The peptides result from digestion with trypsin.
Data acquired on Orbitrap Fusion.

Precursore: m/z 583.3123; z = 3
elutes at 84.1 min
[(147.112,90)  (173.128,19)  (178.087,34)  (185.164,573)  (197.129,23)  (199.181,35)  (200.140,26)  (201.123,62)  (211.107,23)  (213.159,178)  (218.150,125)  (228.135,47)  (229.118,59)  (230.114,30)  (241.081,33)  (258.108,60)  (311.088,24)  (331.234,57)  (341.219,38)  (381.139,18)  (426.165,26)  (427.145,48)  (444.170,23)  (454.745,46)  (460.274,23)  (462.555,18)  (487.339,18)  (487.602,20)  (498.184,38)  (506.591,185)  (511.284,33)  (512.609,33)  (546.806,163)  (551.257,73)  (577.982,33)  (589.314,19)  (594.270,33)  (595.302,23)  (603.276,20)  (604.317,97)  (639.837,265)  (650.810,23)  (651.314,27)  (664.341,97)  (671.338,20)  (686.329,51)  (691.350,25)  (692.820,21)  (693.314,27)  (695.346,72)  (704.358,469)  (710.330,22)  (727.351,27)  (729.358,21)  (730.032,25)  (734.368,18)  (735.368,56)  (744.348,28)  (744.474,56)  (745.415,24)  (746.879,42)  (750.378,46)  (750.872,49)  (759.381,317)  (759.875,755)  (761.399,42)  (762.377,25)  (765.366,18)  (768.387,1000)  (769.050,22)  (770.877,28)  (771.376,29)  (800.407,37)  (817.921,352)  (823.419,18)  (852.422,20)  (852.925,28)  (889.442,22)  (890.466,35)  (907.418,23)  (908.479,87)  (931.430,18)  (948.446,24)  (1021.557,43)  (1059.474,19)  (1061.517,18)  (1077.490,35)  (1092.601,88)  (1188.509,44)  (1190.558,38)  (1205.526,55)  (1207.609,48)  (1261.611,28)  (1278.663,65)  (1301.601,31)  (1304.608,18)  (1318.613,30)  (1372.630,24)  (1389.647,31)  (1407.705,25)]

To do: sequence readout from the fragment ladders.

Precursor m/z = 583.3123, charge = 3+, neutral mass = 1746.915 Da.

y series (read from the C-terminus; start 19.018, water plus a proton):
y1 147.112: +128.094 = K
y2 218.150: +71.038 = A
y3 331.234: +113.084 = L/I
y4 460.274: +129.040 = E
y5 589.314: +129.040 = E
y6 745.415: +156.101 = R
y7 908.479: +163.064 = Y
y8 1021.557: +113.078 = L/I
y9 1092.601: +71.044 = A
y(n) 1278.663: +186.062 = a gap consistent with W, or A + D, or E + G
y(n) 1407.705: +129.042 = E
The last y ion falls 340.22 short of MH+, which corresponds to a gap, not read here

Take a proton (1.007) as the start and read the b series from the N-terminus:
b2 213.159: +212.152 = a gap consistent with L/I + V
b3 341.219: +128.060 = Q
b(n) 727.351: +386.132 = a gap, not read here

Putting the steps together: <212.152>QE<186.062>ALYREELAK. This is not a full sequence. Mass does not tell L from I, so L stands for either.

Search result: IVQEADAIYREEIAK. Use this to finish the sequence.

212.152: IV, 212.152 by calculation
186.062: AD, 186.064 by calculation
Total: 1746.915 Da calculated, 1746.915 Da from the precursor.

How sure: 99%
Interpreted peaks: 147.112: y1+ | 218.150: y2+ | 331.234: y3+ | 460.274: y4+ | 589.314: y5+ | 745.415: y6+ | 908.479: y7+ | 454.745: y7++ | 1021.557: y8+ | 511.284: y8++ | 1092.601: y9+ | 546.806: y9++ | 604.317: y10++ | 1278.663: y11+ | 639.837: y11++ | 1407.705: y12+ | 704.358: y12++ | 768.387: y13++ | 817.921: y14++ | 213.159: b2+ | 341.219: b3+ | 727.351: b7+ | 200.140: y2-H2O+ | 201.123: y2-NH3+ | 890.466: y7-H2O+ | 695.346: y12-H2O++ | 759.381: y13-H2O++ | 759.875: y13-NH3++ | 710.330: b7-NH3+ | 823.419: b8-NH3+ | 185.164: a2+ | 228.135: int(VQ) | 230.114: int(QE-CO) | 258.108: int(QE) | 444.170: int(QEAD)